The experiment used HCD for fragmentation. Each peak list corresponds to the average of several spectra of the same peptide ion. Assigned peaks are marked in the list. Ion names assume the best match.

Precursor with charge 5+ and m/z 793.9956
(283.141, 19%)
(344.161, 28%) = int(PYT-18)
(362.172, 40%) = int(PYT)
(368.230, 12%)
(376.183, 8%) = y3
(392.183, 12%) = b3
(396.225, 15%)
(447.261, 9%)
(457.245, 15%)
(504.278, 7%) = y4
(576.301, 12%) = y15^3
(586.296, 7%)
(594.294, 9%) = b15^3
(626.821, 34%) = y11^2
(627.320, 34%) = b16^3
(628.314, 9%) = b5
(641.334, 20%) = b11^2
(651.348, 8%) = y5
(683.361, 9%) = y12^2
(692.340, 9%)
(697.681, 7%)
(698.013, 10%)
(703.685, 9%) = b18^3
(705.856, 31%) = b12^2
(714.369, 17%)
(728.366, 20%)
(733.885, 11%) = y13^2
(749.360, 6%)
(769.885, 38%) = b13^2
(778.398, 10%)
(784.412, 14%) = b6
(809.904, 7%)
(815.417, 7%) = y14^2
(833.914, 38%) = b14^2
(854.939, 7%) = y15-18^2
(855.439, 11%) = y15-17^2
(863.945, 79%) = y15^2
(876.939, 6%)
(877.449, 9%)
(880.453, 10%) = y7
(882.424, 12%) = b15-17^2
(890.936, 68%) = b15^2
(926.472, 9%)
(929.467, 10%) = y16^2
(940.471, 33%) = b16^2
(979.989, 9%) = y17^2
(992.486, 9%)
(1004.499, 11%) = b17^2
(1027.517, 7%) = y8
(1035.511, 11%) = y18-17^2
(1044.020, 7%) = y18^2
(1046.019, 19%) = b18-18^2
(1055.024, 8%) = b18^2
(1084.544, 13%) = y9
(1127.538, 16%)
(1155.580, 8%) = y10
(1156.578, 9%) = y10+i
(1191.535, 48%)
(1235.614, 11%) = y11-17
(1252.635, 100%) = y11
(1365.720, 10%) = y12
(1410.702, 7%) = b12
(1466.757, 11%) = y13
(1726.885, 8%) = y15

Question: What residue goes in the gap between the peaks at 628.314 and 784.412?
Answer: The spacing of 156.098 matches arginine (R), whose residue mass is 156.101.

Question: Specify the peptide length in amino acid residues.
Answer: 34 amino acid residues.

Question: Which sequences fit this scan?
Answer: {"YVEVHRPLSAEEQQNVQTMPYTLPAGFTQFKDNK": "99%"}

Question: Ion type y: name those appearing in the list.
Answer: y3, y4, y5, y7, y8, y9, y10, y11, y12, y13, y14, y15, y16, y17 and y18.

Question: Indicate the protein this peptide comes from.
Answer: Probable L,D-transpeptidase YnhG (ynhG, P76193), residues 248 to 281.